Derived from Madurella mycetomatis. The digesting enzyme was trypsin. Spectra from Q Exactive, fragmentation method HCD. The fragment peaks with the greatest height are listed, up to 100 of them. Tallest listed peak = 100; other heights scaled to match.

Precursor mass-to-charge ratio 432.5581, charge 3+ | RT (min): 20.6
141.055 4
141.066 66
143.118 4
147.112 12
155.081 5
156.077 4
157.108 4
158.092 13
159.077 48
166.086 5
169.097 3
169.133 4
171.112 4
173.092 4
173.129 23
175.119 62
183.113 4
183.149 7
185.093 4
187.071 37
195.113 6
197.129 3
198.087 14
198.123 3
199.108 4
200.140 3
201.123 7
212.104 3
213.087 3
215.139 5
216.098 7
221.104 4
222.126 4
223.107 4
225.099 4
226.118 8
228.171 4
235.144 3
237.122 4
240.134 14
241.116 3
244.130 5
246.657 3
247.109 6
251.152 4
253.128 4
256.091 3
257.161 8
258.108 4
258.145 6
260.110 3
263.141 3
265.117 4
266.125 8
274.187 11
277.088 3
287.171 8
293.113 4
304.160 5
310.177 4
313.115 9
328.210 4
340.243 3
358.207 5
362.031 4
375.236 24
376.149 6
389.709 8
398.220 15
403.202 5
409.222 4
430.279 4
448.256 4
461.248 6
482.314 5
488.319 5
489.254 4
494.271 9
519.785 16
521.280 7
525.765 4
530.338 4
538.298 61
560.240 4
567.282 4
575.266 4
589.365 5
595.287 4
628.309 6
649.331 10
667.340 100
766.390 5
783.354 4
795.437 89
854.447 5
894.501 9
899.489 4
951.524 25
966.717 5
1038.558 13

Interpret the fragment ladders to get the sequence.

The precursor at m/z 432.5581, charge 3+, has a neutral mass of 1294.652 Da.

y fragments, read from the C-terminus, starting with one water and one proton (19.018):
y1 175.119: +156.101 = R
y2 274.187: +99.068 = V
y3 375.236: +101.049 = T
y4 538.298: +163.062 = Y
y5 667.340: +129.042 = E
y6 795.437: +128.097 = K
y7 894.501: +99.064 = V
y8 951.524: +57.023 = G
y9 1038.558: +87.034 = S
The gap from the last y ion to the whole peptide (MH+) is 257.10, which corresponds to possibly A + W, or C(+57.02) + P, or E + Q (order not shown)

Reading from the N-terminal end, the b series starts at a proton (1.007):
b? 187.071: +186.064 = possibly W, or A + D, or E + G (order not shown)
b? 258.108: +71.037 = A

The steps fix [gap 186.064]ASGVKEYTVR, where a mass stands for residues that they leave open.

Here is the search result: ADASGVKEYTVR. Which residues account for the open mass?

AD weighs 186.064, for the gap of 186.064.
Calculated mass 1294.652 Da; observed 1294.652 Da.

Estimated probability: 0.99
Peak identities:
667.340 → y5
795.437 → y6
175.119 → y1
538.298 → y4
159.077 → a2
187.071 → b2
951.524 → y8
375.236 → y3
173.129 → int. TV-28
519.785 → y9(2+)
398.220 → y6(2+)
240.134 → int. KE-18
198.087 → int. ASG-18
1038.558 → y9
158.092 → y1-17
274.187 → y2
649.331 → y5-18
894.501 → y7
389.709 → y6-17(2+)
226.118 → int. SGV-18
257.161 → y2-17
201.123 → int. TV
216.098 → int. ASG
258.145 → int. KE
247.109 → int. YT-18
358.207 → y3-17
244.130 → int. SGV
183.113 → int. TV-18
265.117 → int. YT
228.171 → int. VK
237.122 → int. YT-28
258.108 → b3
293.113 → int. EY
157.108 → y1-18